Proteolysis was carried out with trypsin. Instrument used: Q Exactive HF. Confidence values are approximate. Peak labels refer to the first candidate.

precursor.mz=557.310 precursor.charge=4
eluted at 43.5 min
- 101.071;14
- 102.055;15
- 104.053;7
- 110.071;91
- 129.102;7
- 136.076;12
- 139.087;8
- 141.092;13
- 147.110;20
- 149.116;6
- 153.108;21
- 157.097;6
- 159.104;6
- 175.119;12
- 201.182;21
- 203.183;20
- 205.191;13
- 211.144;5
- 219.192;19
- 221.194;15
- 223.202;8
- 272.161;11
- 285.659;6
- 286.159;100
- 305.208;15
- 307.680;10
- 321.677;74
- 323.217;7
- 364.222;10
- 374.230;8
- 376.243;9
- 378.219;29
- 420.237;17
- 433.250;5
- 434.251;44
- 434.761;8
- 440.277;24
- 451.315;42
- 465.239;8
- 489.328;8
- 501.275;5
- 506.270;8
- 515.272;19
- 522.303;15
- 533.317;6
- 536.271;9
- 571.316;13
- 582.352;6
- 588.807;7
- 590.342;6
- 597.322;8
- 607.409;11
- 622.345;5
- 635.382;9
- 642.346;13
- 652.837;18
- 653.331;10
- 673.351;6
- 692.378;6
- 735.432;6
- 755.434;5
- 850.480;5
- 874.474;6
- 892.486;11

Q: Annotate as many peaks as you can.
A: Q immonium at 101.071 | M immonium at 104.053 | H immonium at 110.071 | intact tag at 305.208 | y(1) at 451.315 | b(1) at 465.239 | b(7)-H2O^2+ at 506.270 | b(7)^2+ at 515.272 | b(2) at 536.271 | y(2) at 582.352 | b(8)^2+ at 588.807 | b(9)^2+ at 652.837 | b(4) at 692.378 | b(6)-H2O at 874.474 | b(6) at 892.486

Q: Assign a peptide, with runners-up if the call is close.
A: [+304.2054]-C[+57.0215]AVGVTHFQLVQMK[+304.2054] - 0.99

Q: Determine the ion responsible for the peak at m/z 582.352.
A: The signal at m/z 582.352 is annotated y(2): the last 2 residues (MK), charge 1+.

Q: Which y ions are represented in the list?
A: y1 and y2.

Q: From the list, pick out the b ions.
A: b1, b2, b4, b6, b7, b8 and b9.